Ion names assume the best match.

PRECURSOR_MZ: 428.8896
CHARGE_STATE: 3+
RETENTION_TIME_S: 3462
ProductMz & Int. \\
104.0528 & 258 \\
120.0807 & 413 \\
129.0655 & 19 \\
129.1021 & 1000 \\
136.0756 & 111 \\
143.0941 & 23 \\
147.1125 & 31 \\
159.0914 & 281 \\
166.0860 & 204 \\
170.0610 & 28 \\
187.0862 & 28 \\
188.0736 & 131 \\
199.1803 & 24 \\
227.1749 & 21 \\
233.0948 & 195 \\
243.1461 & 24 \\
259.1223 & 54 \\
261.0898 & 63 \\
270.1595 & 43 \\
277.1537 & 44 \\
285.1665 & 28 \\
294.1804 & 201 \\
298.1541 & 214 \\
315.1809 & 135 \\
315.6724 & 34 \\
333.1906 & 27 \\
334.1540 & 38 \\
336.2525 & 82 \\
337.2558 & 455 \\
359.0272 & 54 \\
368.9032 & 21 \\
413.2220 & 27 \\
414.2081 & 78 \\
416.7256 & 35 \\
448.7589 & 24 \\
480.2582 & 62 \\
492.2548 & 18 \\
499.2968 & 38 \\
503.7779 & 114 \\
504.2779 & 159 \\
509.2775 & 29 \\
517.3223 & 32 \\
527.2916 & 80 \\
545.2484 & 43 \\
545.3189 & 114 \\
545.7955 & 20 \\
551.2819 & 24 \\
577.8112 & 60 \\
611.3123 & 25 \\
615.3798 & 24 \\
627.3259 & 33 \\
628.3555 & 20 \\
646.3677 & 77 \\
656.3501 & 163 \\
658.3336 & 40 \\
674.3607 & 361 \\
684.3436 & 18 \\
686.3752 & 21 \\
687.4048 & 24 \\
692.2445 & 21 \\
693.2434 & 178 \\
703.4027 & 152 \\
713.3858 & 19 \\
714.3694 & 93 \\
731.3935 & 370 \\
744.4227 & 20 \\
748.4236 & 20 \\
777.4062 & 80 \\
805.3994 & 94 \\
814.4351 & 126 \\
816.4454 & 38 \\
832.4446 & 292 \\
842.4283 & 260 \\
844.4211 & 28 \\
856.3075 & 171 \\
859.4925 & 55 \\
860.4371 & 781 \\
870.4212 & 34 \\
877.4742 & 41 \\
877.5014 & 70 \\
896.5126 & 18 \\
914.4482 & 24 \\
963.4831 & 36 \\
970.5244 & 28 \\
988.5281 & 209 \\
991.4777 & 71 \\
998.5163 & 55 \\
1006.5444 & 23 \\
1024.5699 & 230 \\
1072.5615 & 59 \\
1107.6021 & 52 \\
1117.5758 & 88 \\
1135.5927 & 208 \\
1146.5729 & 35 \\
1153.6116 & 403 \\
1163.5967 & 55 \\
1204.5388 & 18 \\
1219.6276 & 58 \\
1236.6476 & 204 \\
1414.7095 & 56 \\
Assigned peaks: 166.0860 (y(1)+ +F); 294.1804 (y(2)+ +K); 480.2582 (y(3)+ +W); 627.3259 (y(4)+ +F); 896.5126 (y(6)+ +RL); 448.7589 (y(6)++); 1024.5699 (y(7)+ +Q); 1153.6116 (y(8)+ +E); 261.0898 (b(2)+ +ME); 545.2484 (b(4)+ +QR); 658.3336 (b(5)+ +L); 805.3994 (b(6)+ +F); 991.4777 (b(7)+ +W); 277.1537 (y(2)-NH3+); 504.2779 (y(7)-NH3++); 1135.5927 (y(8)-H2O+); 551.2819 (b(8)-H2O++); 233.0948 (a(2)+); 777.4062 (a(6)+); 963.4831 (a(7)+); 414.2081 (internal EQR); 527.2916 (internal EQRL); 545.3189 (internal QRLF); 104.0528 (imm. M); 120.0807 (imm. F); 159.0914 (imm. W)
Candidate: MEQRLFWKF
Certainty: 0.99
PTMs: none; Formula: C62H89N15O13S; Monoisotopic mass: 1283.6485 Da; Source protein: Protein JTB (JTB, O76095); Species: Homo sapiens

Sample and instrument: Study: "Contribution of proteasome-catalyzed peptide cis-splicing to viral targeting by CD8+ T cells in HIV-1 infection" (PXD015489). Taxon: Homo sapiens. Experimental condition: strain: C8166; material: T cell line cells; treatment: uninfected; extract: HLA class I-bound peptides (W6/32 immunoprecipitation). The peptides were analyzed without enzymatic digestion. MS used: Orbitrap Fusion Lumos.